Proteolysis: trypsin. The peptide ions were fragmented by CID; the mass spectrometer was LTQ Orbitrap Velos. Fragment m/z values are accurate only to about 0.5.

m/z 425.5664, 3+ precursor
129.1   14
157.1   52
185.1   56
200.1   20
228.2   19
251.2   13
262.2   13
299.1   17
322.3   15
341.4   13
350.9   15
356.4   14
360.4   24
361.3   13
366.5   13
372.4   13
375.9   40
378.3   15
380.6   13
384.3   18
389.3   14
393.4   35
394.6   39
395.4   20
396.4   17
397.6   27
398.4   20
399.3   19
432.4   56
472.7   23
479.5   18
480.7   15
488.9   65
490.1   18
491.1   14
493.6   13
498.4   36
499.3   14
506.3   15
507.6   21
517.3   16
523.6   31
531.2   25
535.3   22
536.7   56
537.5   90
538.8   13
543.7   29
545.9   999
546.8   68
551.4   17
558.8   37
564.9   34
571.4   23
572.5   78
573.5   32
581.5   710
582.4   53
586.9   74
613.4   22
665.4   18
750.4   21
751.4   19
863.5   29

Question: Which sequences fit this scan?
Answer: LANILHDVHDK
Match probability: 99%
Runners-up: -

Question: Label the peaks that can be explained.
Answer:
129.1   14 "unknown"
157.1   52 "a2"
185.1   56 "b2"
200.1   20 "unknown"
228.2   19 "unknown"
251.2   13 "unknown"
262.2   13 "unknown"
299.1   17 "unknown"
322.3   15 "unknown"
341.4   13 "unknown"
350.9   15 "unknown"
356.4   14 "unknown"
360.4   24 "unknown"
361.3   13 "unknown"
366.5   13 "unknown"
372.4   13 "unknown"
375.9   40 "y6++"
378.3   15 "unknown"
380.6   13 "unknown"
384.3   18 "unknown"
389.3   14 "unknown"
393.4   35 "unknown"
394.6   39 "unknown"
395.4   20 "unknown"
396.4   17 "unknown"
397.6   27 "unknown"
398.4   20 "unknown"
399.3   19 "unknown"
432.4   56 "y7++"
472.7   23 "unknown"
479.5   18 "unknown"
480.7   15 "unknown"
488.9   65 "y8++"
490.1   18 "unknown"
491.1   14 "unknown"
493.6   13 "unknown"
498.4   36 "unknown"
499.3   14 "unknown"
506.3   15 "unknown"
507.6   21 "unknown"
517.3   16 "unknown"
523.6   31 "unknown"
531.2   25 "unknown"
535.3   22 "unknown"
536.7   56 "unknown"
537.5   90 "unknown"
538.8   13 "unknown"
543.7   29 "unknown"
545.9   999 "y9++"
546.8   68 "unknown"
551.4   17 "unknown"
558.8   37 "unknown"
564.9   34 "b10++"
571.4   23 "unknown"
572.5   78 "unknown"
573.5   32 "unknown"
581.5   710 "y10++"
582.4   53 "unknown"
586.9   74 "unknown"
613.4   22 "y5"
665.4   18 "unknown"
750.4   21 "y6"
751.4   19 "unknown"
863.5   29 "y7"

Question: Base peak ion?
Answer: The signal at m/z 545.9 corresponds to y9++, namely the last 9 residues (NILHDVHDK), charge 2+.